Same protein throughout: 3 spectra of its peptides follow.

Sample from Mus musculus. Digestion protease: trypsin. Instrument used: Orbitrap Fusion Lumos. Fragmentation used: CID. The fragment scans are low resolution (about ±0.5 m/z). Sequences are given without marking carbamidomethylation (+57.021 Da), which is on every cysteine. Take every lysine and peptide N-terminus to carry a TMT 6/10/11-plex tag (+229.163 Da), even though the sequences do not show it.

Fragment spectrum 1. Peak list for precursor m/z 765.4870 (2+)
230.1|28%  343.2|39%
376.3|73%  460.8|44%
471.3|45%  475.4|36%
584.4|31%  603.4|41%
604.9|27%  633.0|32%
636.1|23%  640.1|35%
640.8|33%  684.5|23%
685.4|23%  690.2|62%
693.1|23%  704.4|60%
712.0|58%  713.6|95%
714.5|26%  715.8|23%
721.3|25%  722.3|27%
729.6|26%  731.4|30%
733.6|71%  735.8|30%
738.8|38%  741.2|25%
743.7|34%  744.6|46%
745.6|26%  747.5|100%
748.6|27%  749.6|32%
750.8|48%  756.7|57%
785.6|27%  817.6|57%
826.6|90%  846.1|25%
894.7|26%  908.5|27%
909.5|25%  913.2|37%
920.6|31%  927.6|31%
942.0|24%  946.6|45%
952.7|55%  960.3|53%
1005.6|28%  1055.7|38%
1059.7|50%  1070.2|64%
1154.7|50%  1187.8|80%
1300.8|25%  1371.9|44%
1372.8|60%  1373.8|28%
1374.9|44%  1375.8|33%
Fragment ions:
- y1, 376.3
- y2, 475.4
- y3, 603.4
- y4, 704.4
- y5, 817.6
- y6, 946.6
- y7, 1059.7
- y8, 1187.8
- b1, 343.2
- b2, 471.3
- b3, 584.4
- b4, 713.6
- b5, 826.6
- b6, 927.6
- b7, 1055.7
- b8, 1154.7
- parent-H2O 2+, 756.7
- b4 isotope, 714.5
Ranked matches:
1. IQLELTQVK (almost certain, 99%)

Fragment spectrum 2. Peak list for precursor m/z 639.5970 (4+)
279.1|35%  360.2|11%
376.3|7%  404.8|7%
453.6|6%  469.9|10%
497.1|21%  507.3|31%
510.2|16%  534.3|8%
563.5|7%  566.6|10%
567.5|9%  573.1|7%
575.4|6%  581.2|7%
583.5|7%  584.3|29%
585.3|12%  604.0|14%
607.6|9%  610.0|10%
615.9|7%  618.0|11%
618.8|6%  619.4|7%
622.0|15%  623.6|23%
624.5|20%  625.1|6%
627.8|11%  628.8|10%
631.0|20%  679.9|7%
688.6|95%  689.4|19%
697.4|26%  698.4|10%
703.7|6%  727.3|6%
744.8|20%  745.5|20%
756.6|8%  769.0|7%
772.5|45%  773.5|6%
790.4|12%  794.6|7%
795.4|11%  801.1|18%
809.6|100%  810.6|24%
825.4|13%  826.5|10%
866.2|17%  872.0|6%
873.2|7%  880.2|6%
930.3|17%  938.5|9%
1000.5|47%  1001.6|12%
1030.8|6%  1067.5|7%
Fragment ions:
- y3, 360.2
- y4, 497.1
- y5, 584.3
- y6, 697.4
- y7, 825.4
- y8, 938.5
- y9, 1067.5
- y9 2+, 534.3
- y13 2+, 769.0
- b5 2+, 510.2
- b8 2+, 688.6
- b9 2+, 744.8
- b10 2+, 809.6
- b11 2+, 866.2
- b12 2+, 930.3
- b16 3+, 756.6
- y5 isotope, 585.3
- y6 isotope, 698.4
Ranked matches:
1. KMEGDLNEIEIQLSHANR (almost certain, 99%)

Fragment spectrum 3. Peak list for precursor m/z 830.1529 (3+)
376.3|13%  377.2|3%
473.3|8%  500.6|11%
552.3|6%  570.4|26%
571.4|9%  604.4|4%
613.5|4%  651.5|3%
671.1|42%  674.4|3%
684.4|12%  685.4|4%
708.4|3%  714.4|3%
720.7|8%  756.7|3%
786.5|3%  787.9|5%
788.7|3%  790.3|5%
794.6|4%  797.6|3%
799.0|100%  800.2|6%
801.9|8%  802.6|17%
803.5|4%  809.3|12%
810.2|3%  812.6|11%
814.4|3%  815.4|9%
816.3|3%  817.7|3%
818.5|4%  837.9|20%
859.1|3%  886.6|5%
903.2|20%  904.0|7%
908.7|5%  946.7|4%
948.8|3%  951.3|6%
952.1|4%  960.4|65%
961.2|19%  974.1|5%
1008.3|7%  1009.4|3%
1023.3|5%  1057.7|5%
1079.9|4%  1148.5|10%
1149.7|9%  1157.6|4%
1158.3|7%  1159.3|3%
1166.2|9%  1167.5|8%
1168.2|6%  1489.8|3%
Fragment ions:
- y1, 376.3
- y2, 473.3
- y3, 570.4
- y4, 684.4
- y5, 815.4
- y6, 886.6
- y8, 1148.5
- y11, 1489.8
- y14 2+, 1023.3
- b5 2+, 500.6
- b7 2+, 613.5
- b8 2+, 671.1
- b9 2+, 720.7
- b11 2+, 837.9
- b12 2+, 903.2
- b13 2+, 960.4
- y1 isotope, 377.2
- y3 isotope, 571.4
- y4 isotope, 685.4
- y5 isotope, 816.3
- y8 isotope, 1149.7
Ranked matches:
1. TLVVKPEDVYAMNPPK (almost certain, 99%)

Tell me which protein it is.
Myosin-3 (Myh3, P13541).